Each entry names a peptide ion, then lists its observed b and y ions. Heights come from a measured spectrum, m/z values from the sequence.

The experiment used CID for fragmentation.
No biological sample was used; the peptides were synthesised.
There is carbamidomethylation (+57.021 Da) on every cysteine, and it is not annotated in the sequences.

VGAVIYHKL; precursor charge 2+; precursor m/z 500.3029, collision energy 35
157.097; 0.120 (b2)
228.134; 0.360 (b3)
260.197; 0.210 (y2)
327.203; 0.270 (b4)
337.205; 0.070 (y5(2+))
370.708; 0.080 (b7(2+))
386.739; 0.140 (y6(2+))
397.256; 0.250 (y3)
422.258; 0.460 (y7(2+))
434.756; 0.690 (b8(2+))
440.287; 0.200 (b5)
450.769; 1.000 (y8(2+))
560.319; 0.610 (y4)
603.350; 0.070 (b6)
673.403; 0.930 (y5)
740.409; 0.270 (b7)
772.472; 0.310 (y6)
843.509; 0.110 (y7)
868.504; 0.100 (b8)
900.530; 0.160 (y8)

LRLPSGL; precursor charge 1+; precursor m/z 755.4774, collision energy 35
270.192; 0.190 (b2)
276.155; 0.050 (y3)
373.208; 0.470 (y4)
383.277; 0.200 (b3)
486.292; 0.300 (y5)
567.361; 0.030 (b5)
624.383; 0.120 (b6)
642.393; 1.000 (y6)

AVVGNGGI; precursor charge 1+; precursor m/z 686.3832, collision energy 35
246.145; 0.020 (y3)
270.181; 0.030 (b3)
327.203; 0.020 (b4)
360.188; 0.070 (y4)
417.209; 0.290 (y5)
441.246; 0.170 (b5)
498.267; 0.220 (b6)
516.278; 1.000 (y6)
555.289; 0.100 (b7)
615.346; 0.030 (y7)

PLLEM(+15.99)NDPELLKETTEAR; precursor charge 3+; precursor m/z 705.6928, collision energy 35
211.144; 0.020 (b2)
246.156; 0.090 (y2)
324.228; 0.020 (b3)
375.199; 0.010 (y3)
417.719; 0.040 (y7(2+))
453.271; 0.040 (b4)
474.261; 0.030 (y8(2+))
476.246; 0.040 (y4)
530.803; 0.060 (y9(2+))
577.294; 0.110 (y5)
600.306; 0.030 (b5)
643.851; 1.000 (y11(2+))
758.386; 0.080 (y13(2+))
769.892; 0.010 (b13(2+))
829.376; 0.360 (b7)
831.904; 0.160 (y14(2+))
834.432; 0.110 (y7)
896.425; 0.200 (y15(2+))
926.429; 0.030 (b8)
935.461; 0.080 (b16(2+))
947.516; 0.050 (y8)
952.967; 0.430 (y16(2+))
1009.509; 0.050 (y17(2+))
1055.471; 0.070 (b9)
1060.600; 0.020 (y9)
1168.555; 0.040 (b10)
1281.640; 0.060 (b11)
1286.695; 0.060 (y11)

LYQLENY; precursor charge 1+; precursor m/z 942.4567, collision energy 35
277.155; 0.020 (b2)
296.124; 0.030 (y2)
405.213; 0.530 (b3)
425.167; 0.010 (y3)
518.297; 0.360 (b4)
538.251; 0.160 (y4)
647.340; 1.000 (b5)
666.309; 0.330 (y5)
761.383; 0.670 (b6)
829.373; 0.040 (y6)

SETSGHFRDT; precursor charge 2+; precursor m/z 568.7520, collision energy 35
217.082; 0.140 (b2)
300.125; 0.050 (b6(2+))
318.130; 0.040 (b3)
338.164; 0.050 (y5(2+))
366.675; 0.060 (y6(2+))
391.194; 0.150 (y3)
410.191; 0.160 (y7(2+))
451.709; 0.320 (b8(2+))
460.715; 1.000 (y8(2+))
462.183; 0.020 (b5)
509.223; 0.580 (b9(2+))
525.236; 0.060 (y9(2+))
538.262; 0.390 (y4)
599.242; 0.120 (b6)
675.321; 0.180 (y5)
732.342; 0.240 (y6)
746.310; 0.100 (b7)
819.374; 0.270 (y7)
902.411; 0.030 (b8)
920.422; 0.240 (y8)

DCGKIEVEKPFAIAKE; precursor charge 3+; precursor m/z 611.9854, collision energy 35
276.155; 0.140 (y2)
333.086; 0.030 (b3)
347.193; 0.080 (y3)
388.221; 0.170 (y7(2+))
401.692; 0.040 (b7(2+))
452.269; 0.060 (y8(2+))
460.277; 0.040 (y4)
461.181; 0.050 (b4)
516.790; 0.020 (y9(2+))
530.261; 0.040 (b9(2+))
531.314; 0.120 (y5)
566.324; 0.140 (y10(2+))
574.265; 1.000 (b5)
578.787; 0.030 (b10(2+))
630.845; 0.070 (y11(2+))
652.321; 0.020 (b11(2+))
678.382; 0.100 (y6)
687.387; 0.330 (y12(2+))
703.308; 0.190 (b6)
744.382; 0.090 (b13(2+))
751.435; 0.060 (y13(2+))
775.435; 0.640 (y7)
779.900; 0.990 (b14(2+))
802.376; 0.230 (b7)
843.948; 0.370 (b15(2+))
903.530; 0.050 (y8)
931.419; 0.370 (b8)
1032.572; 0.020 (y9)
1059.514; 0.130 (b9)
1131.641; 0.030 (y10)

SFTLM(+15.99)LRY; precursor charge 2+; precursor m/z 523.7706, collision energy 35
182.081; 0.350 (y1)
235.108; 0.290 (b2)
336.155; 0.180 (b3)
338.182; 0.200 (y2)
356.197; 0.020 (y5(2+))
406.720; 0.390 (y6(2+))
433.234; 0.840 (b7(2+))
449.239; 0.070 (b4)
451.266; 0.310 (y3)
480.255; 0.090 (y7(2+))
596.275; 0.130 (b5)
598.302; 0.330 (y4)
709.359; 0.060 (b6)
711.386; 0.270 (y5)
812.433; 1.000 (y6)
865.460; 0.620 (b7)

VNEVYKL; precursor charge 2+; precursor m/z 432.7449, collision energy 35
132.102; 0.090 (y1)
214.119; 0.470 (b2)
260.197; 0.200 (y2)
261.668; 0.040 (y4(2+))
326.189; 0.080 (y5(2+))
343.161; 0.370 (b3)
367.198; 0.210 (b6(2+))
383.211; 0.060 (y6(2+))
423.260; 1.000 (y3)
442.230; 0.130 (b4)
522.329; 0.480 (y4)
605.293; 0.250 (b5)
651.371; 0.940 (y5)
733.388; 0.260 (b6)
765.414; 0.250 (y6)

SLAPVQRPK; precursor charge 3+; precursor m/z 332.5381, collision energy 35
201.123; 0.120 (b2)
272.160; 0.020 (b3)
362.727; 0.110 (y6(2+))
398.245; 1.000 (y7(2+))
454.787; 0.030 (y8(2+))

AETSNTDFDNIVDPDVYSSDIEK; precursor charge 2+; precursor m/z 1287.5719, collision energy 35
591.298; 0.020 (y5)
678.330; 0.080 (y6)
719.284; 0.020 (b7)
841.394; 0.170 (y7)
866.353; 0.020 (b8)
940.462; 0.070 (y8)
981.380; 0.040 (b9)
1055.489; 0.030 (y9)
1095.422; 0.030 (b10)
1152.542; 1.000 (y10)
1187.532; 0.040 (y21(2+))
1208.507; 0.180 (b11)
1267.569; 0.680 (y11)
1307.575; 0.110 (b12)
1366.637; 0.400 (y12)
1422.602; 0.380 (b13)
1479.721; 0.090 (y13)
1593.764; 0.110 (y14)
1634.682; 0.020 (b15)
1708.791; 0.080 (y15)
1733.750; 0.080 (b16)
1855.860; 0.050 (y16)
1896.813; 0.040 (b17)
1970.887; 0.030 (y17)

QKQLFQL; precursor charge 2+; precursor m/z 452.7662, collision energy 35
132.102; 0.100 (y1)
257.161; 0.010 (b2)
260.160; 0.350 (y2)
323.190; 0.040 (b5(2+))
385.219; 0.050 (b3)
387.219; 1.000 (b6(2+))
388.737; 0.040 (y6(2+))
407.229; 0.610 (y3)
498.303; 0.150 (b4)
520.313; 0.060 (y4)
645.372; 0.220 (b5)
648.372; 0.200 (y5)
773.430; 0.100 (b6)
776.466; 0.020 (y6)

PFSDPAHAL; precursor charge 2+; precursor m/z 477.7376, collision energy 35
203.139; 0.050 (y2)
245.128; 0.250 (b2)
332.160; 0.070 (b3)
340.198; 0.090 (y3)
355.677; 0.020 (y7(2+))
376.672; 0.600 (b7(2+))
411.235; 0.230 (y4)
412.190; 1.000 (b8(2+))
429.211; 0.120 (y8(2+))
447.187; 0.680 (b4)
508.288; 0.720 (y5)
615.277; 0.090 (b6)
623.315; 0.070 (y6)
710.347; 0.690 (y7)
752.336; 0.080 (b7)
823.373; 0.100 (b8)
857.415; 0.120 (y8)

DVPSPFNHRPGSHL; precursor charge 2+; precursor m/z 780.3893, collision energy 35
269.161; 0.010 (y2)
510.267; 0.130 (y5)
525.759; 0.010 (b9(2+))
581.299; 0.330 (y10(2+))
624.815; 0.040 (y11(2+))
643.309; 0.010 (b6)
646.313; 0.020 (b12(2+))
666.368; 0.090 (y6)
673.342; 1.000 (y12(2+))
714.842; 0.160 (b13(2+))
722.876; 0.940 (y13(2+))
757.352; 0.070 (b7)
803.427; 0.050 (y7)
894.410; 0.020 (b8)
917.470; 0.050 (y8)
1050.512; 0.120 (b9)
1161.591; 0.050 (y10)
1248.623; 0.030 (y11)
1345.676; 0.020 (y12)